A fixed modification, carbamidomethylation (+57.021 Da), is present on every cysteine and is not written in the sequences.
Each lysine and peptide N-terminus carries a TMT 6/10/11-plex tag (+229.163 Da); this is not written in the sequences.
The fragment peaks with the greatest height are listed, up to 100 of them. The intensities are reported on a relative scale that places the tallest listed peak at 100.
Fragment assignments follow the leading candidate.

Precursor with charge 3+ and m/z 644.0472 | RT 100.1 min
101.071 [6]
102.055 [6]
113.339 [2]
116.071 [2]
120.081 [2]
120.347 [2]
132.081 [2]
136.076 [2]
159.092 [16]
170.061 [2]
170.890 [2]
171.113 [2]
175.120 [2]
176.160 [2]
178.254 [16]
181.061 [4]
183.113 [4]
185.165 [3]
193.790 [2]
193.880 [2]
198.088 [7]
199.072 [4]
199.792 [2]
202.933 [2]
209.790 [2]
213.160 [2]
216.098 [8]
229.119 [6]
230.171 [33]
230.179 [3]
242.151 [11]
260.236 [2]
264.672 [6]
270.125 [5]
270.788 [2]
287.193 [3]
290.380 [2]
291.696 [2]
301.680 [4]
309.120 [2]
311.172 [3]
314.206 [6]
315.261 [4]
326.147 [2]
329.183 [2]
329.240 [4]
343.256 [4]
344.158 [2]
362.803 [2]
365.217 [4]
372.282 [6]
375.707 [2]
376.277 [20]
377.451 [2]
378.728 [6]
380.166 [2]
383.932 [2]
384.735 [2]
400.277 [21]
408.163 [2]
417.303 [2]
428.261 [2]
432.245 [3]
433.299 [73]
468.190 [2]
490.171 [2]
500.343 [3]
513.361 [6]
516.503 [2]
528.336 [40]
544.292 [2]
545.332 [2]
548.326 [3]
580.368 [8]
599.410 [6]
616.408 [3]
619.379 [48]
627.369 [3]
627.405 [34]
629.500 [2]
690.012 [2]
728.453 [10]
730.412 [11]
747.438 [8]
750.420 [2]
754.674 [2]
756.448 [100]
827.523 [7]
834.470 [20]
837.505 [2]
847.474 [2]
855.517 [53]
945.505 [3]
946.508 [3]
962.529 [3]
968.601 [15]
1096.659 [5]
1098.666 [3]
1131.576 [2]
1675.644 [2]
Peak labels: 376.28 = y1+, 433.30 = y2+, 619.38 = y3+, 747.44 = y4+, 834.47 = y5+, 962.53 = y6+, 287.19 = b1+, 400.28 = b2+, 528.34 = b3+, 627.41 = b4+, 756.45 = b5+, 855.52 = b6+, 968.60 = b7+, 1096.66 = b8+, 301.68 = y3-NH3++, 730.41 = y4-NH3+, 945.51 = y6-NH3+, 837.51 = b6-H2O+, 372.28 = a2+, 500.34 = a3+, 599.41 = a4+, 728.45 = a5+, 827.52 = a6+, 185.17 = internal-VL-CO, 198.09 = internal-QS-H2O, 213.16 = internal-VL, 216.10 = internal-QS, 229.12 = internal-VE, 242.15 = internal-IQ, 311.17 = internal-LQS-H2O, 326.15 = internal-QSQ-H2O, 329.18 = internal-LQS, 344.16 = internal-QSQ, 101.07 = Imm-Q, 102.06 = Imm-E, 159.09 = Imm-W, 230.17 = whole tag, 946.51 = y6-NH3+ 13C
Peptide call: GIQVEVLQSQWGK
Match confidence: 0.99
PTMs: only the fixed ones
Calculated monoisotopic mass: 1929.1089 Da
Intensity explained: 77%
From protein: Alanine--glyoxylate transaminase (Dhaf_4850, B8G0A9)
Location: 101-113
Species: Desulfitobacterium hafniense
Neutral mass: 1929.120 Da
Specificity: one end was not made by the enzyme

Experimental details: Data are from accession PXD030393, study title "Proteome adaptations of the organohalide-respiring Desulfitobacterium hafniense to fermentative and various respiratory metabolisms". The sample comes from Desulfitobacterium hafniense DCB-2. Proteins were digested with trypsin. The spectra come from Orbitrap Fusion Lumos, and fragmentation was by HCD.